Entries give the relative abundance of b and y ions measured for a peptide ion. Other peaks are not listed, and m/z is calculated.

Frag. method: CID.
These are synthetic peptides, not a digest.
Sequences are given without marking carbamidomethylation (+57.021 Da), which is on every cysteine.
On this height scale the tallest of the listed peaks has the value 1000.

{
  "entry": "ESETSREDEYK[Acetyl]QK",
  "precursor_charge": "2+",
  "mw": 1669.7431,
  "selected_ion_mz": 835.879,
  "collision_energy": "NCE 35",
  "mz": [275.171, 410.178, 426.709, 445.277, 467.691, 532.212, 534.204, 608.340, 612.796, 663.320, 690.305, 698.797, 727.842, 737.383, 762.826, 771.358, 819.348, 852.410, 934.375, 981.452, 1063.417, 1137.553, 1224.585, 1226.481, 1325.633, 1396.586, 1524.645],
  "intensity": [90, 50, 10, 260, 10, 110, 80, 620, 70, 490, 180, 50, 60, 790, 70, 880, 240, 130, 1000, 110, 630, 20, 70, 460, 10, 690, 290],
  "ann": ["y2", "b7 2+", "y6 2+", "y3", "b8 2+", "b9 2+", "b5", "y4", "y9 2+", "y10 2+", "b6", "b11 2+", "y11 2+", "y5", "b12 2+", "y12 2+", "b7", "y6", "b8", "y7", "b9", "y8", "y9", "b10", "y10", "b11", "b12"]
}

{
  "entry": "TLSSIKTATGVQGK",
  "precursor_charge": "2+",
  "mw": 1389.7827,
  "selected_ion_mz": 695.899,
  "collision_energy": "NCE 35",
  "mz": [204.134, 215.139, 302.171, 332.193, 389.203, 401.737, 431.261, 445.259, 452.261, 480.772, 488.283, 501.801, 502.287, 545.317, 588.833, 589.330, 594.335, 622.846, 630.382, 645.375, 660.367, 731.430, 761.415, 802.467, 889.510, 903.515, 960.536, 1002.594, 1059.604, 1089.626, 1176.658, 1187.663, 1244.684],
  "intensity": [39, 53, 26, 105, 66, 13, 53, 66, 13, 13, 1000, 26, 105, 145, 842, 553, 53, 53, 66, 105, 329, 92, 947, 132, 803, 750, 26, 184, 224, 132, 250, 197, 79],
  "ann": ["y2", "b2", "b3", "y3", "b4", "b8 2+", "y4", "y9 2+", "b9 2+", "b10 2+", "y5", "y10 2+", "b5", "y11 2+", "y12 2+", "y6", "b12 2+", "b13 2+", "b6", "y13 2+", "y7", "b7", "y8", "b8", "y9", "b9", "b10", "y10", "b11", "y11", "y12", "b12", "b13"]
}

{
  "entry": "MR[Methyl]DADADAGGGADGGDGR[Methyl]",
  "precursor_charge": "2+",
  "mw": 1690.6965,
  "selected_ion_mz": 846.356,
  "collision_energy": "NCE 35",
  "mz": [246.156, 302.165, 361.183, 417.191, 475.226, 488.229, 516.214, 590.253, 602.745, 603.255, 661.290, 674.293, 718.311, 723.781, 775.333, 780.835, 789.320, 832.354, 860.357, 903.391, 917.378, 974.400, 1018.418, 1031.421, 1089.456, 1102.458, 1204.483, 1217.485, 1274.507, 1275.520, 1331.528, 1390.547, 1446.555, 1503.576],
  "intensity": [140, 20, 10, 110, 570, 10, 30, 20, 10, 690, 20, 20, 40, 20, 120, 20, 940, 110, 30, 920, 20, 30, 30, 20, 640, 30, 10, 1000, 20, 120, 20, 80, 730, 30],
  "ann": ["y2", "b2", "y3", "b3", "y5", "b4", "b11 2+", "y6", "y14 2+", "b5", "y7", "b6", "y8", "b16 2+", "y9", "y17 2+", "b7", "y10", "b8", "y11", "b9", "b10", "y12", "b11", "y13", "b12", "y14", "b13", "b14", "y15", "b15", "y16", "b16", "b17"]
}

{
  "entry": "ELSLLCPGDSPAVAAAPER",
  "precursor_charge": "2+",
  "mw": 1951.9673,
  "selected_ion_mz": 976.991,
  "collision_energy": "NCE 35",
  "mz": [401.214, 443.250, 472.251, 542.275, 543.289, 556.334, 614.326, 619.312, 699.328, 713.394, 716.365, 755.870, 784.431, 812.412, 813.417, 855.928, 870.439, 881.484, 912.470, 968.516, 985.466, 1072.498, 1083.543, 1140.564, 1237.617, 1240.588, 1339.656, 1397.648, 1410.693, 1481.730, 1510.732, 1552.768],
  "intensity": [140, 10, 110, 10, 70, 50, 200, 30, 180, 60, 130, 30, 10, 50, 20, 30, 30, 150, 20, 220, 20, 40, 50, 40, 1000, 30, 90, 370, 40, 70, 60, 100],
  "ann": ["y3", "b4", "y4", "y11 2+", "y5", "b5", "y6", "y13 2+", "y14 2+", "y7", "b6", "y15 2+", "y8", "y16 2+", "b7", "y17 2+", "b8", "y9", "y18 2+", "y10", "b9", "b10", "y11", "y12", "y13", "b12", "b13", "y14", "b14", "b15", "y15", "b16"]
}

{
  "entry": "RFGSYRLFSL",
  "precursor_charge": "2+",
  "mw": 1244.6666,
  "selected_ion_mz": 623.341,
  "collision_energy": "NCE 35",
  "mz": [219.134, 304.177, 361.198, 366.202, 384.201, 399.729, 440.743, 443.245, 448.230, 479.286, 514.277, 545.290, 557.793, 611.294, 635.388, 767.395, 798.451, 885.483, 942.504, 1089.573, 1114.579],
  "intensity": [200, 50, 40, 70, 730, 20, 190, 20, 100, 60, 530, 90, 620, 160, 40, 70, 90, 70, 600, 1000, 20],
  "ann": ["y2", "b2", "b3", "y3", "b6 2+", "y6 2+", "b7 2+", "y7 2+", "b4", "y4", "b8 2+", "y9 2+", "b9 2+", "b5", "y5", "b6", "y6", "y7", "y8", "y9", "b9"]
}

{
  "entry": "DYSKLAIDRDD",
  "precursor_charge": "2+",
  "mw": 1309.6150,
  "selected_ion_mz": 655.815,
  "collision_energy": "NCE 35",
  "mz": [279.098, 366.130, 405.173, 409.206, 473.254, 494.225, 516.770, 520.200, 531.783, 589.296, 598.301, 607.309, 633.284, 678.346, 704.321, 791.430, 817.405, 906.457, 945.500, 1032.532],
  "intensity": [50, 60, 270, 20, 180, 80, 250, 270, 130, 830, 640, 250, 420, 120, 1000, 120, 930, 160, 100, 110],
  "ann": ["b2", "b3", "y3", "y7 2+", "y8 2+", "b4", "y9 2+", "y4", "b9 2+", "b10 2+", "y10 2+", "b5", "y5", "b6", "y6", "b7", "y7", "b8", "y8", "y9"]
}

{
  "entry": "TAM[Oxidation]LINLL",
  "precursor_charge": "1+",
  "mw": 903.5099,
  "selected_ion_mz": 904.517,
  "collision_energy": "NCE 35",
  "mz": [320.127, 433.212, 472.313, 546.296, 585.397, 660.339, 732.432, 773.423, 803.470],
  "intensity": [30, 50, 20, 130, 20, 150, 50, 1000, 40],
  "ann": ["b3", "b4", "y4", "b5", "y5", "b6", "y6", "b7", "y7"]
}

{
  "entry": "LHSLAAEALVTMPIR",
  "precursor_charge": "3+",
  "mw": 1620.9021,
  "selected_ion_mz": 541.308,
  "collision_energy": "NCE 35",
  "mz": [251.150, 258.652, 309.176, 358.710, 385.256, 397.214, 415.252, 451.266, 453.756, 503.290, 515.292, 516.296, 522.303, 553.814, 617.344, 619.334, 667.860, 716.412, 722.383, 724.403, 793.420, 829.496, 906.504, 1005.573],
  "intensity": [10, 10, 20, 70, 370, 80, 30, 30, 470, 1000, 110, 330, 60, 370, 650, 230, 20, 210, 20, 40, 120, 20, 160, 20],
  "ann": ["b2", "y4 2+", "y5 2+", "y6 2+", "y3", "b8 2+", "y7 2+", "b4", "b9 2+", "b10 2+", "y9 2+", "y4", "b5", "b11 2+", "y5", "b12 2+", "b13 2+", "y6", "b7", "b14 2+", "b8", "y7", "b9", "b10"]
}

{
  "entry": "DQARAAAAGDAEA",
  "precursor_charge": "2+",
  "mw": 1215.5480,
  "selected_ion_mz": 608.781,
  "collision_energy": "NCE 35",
  "mz": [219.098, 405.162, 451.720, 462.183, 464.218, 471.231, 499.736, 533.220, 542.268, 551.268, 564.257, 613.305, 675.294, 684.342, 755.379, 812.401, 902.433, 927.428, 973.470, 998.465],
  "intensity": [20, 30, 10, 100, 50, 30, 160, 130, 40, 20, 1000, 20, 10, 180, 220, 50, 10, 60, 20, 120],
  "ann": ["y2", "y4", "y10 2+", "y5", "b10 2+", "b4", "b11 2+", "y6", "b5", "y12 2+", "b12 2+", "b6", "y8", "b7", "b8", "b9", "y10", "b10", "y11", "b11"]
}

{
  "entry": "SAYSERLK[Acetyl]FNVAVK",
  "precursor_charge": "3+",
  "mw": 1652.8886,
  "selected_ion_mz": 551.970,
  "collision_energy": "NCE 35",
  "mz": [159.076, 322.140, 409.172, 489.256, 530.330, 623.369, 666.885, 677.398, 748.417, 754.399, 783.936, 847.504],
  "intensity": [10, 20, 10, 70, 20, 40, 180, 60, 1000, 10, 10, 10],
  "ann": ["b2", "b3", "b4", "b8 2+", "y5", "y10 2+", "y11 2+", "y6", "y12 2+", "b13 2+", "y13 2+", "y7"]
}